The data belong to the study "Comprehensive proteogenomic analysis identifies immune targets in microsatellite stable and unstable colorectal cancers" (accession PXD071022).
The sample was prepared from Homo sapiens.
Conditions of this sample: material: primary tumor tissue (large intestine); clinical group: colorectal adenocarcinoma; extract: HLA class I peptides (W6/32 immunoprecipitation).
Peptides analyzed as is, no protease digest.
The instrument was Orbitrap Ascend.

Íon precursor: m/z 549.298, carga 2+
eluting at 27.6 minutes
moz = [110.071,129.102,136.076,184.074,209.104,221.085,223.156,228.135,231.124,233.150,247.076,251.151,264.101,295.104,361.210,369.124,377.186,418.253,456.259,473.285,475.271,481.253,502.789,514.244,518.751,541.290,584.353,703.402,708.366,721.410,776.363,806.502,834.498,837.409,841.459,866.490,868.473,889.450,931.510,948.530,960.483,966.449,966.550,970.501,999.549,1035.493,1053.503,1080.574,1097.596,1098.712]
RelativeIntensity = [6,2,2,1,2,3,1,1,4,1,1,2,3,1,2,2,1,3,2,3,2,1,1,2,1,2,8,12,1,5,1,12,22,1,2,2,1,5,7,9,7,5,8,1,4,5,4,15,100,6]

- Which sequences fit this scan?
  REIGKHINM
P(correct): 99%

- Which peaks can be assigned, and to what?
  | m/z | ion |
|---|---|
| 1097.596 | precursor |
| 834.498 | b7 |
| 703.402 | b6-H2O |
| 806.502 | a7 |
| 948.530 | b8 |
| 584.353 | b5 |
| 931.510 | b8-NH3 |
| 110.071 | H immonium |
| 721.410 | b6 |
| 264.101 | y2 |
| 361.210 | b6(2+) |
| 514.244 | y4 |
| 456.259 | b4 |
| 247.076 | y2-NH3 |
| 377.186 | y3 |